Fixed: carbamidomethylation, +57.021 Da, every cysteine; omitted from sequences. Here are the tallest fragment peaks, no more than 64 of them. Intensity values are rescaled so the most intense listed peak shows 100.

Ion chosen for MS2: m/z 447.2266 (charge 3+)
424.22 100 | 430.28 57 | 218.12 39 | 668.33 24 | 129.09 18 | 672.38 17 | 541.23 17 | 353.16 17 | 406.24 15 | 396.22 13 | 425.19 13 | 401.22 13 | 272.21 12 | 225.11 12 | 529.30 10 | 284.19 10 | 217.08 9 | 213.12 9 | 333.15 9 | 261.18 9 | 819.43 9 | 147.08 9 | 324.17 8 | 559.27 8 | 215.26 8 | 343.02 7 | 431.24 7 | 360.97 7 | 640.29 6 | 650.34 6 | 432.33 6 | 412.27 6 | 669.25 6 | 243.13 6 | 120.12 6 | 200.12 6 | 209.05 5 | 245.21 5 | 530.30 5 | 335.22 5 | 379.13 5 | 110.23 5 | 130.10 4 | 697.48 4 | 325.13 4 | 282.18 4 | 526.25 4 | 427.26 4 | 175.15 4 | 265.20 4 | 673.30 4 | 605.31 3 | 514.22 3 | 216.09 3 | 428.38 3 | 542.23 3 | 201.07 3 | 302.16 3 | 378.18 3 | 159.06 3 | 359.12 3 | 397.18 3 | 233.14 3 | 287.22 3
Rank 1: HSGAAPFLEPDAK
Certainty: firm
Alternatives: none found
Modified residues: none
Mass error: +0.9 ppm
Intensity explained: 69%
Backbone bonds with an ion: 11 of 12
Precursor neutral mass: 1338.658 Da
Residues whose order the peaks leave open: H1-S2
Peak assignments:
120.12 → imm. F
129.09 → y1-H2O
147.08 → y1
200.12 → y2-H2O
218.12 → y2
225.11 → b2
261.18 → b6++
282.18 → b3
333.15 → y3
353.16 → b4
396.22 → a5
401.22 → y7-H2O++
406.24 → b5-H2O
412.27 → y4-H2O
424.22 → b5
425.19 → b5 iso1
430.28 → y4
431.24 → y4 iso1
541.23 → y5-H2O
559.27 → y5
650.34 → b7-H2O
668.33 → b7
669.25 → b7 iso1
672.38 → y6
673.30 → y6 iso1
819.43 → y7

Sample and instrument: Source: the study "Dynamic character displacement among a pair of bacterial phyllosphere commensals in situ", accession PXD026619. Organisms in this study: Rhizobium sp. Leaf68 and Sphingomonas sp. Leaf257. Protein digestion was performed with trypsin. The peptide ions were fragmented by HCD; the mass spectrometer was Orbitrap Fusion. Fragment tolerance: 0.5 m/z.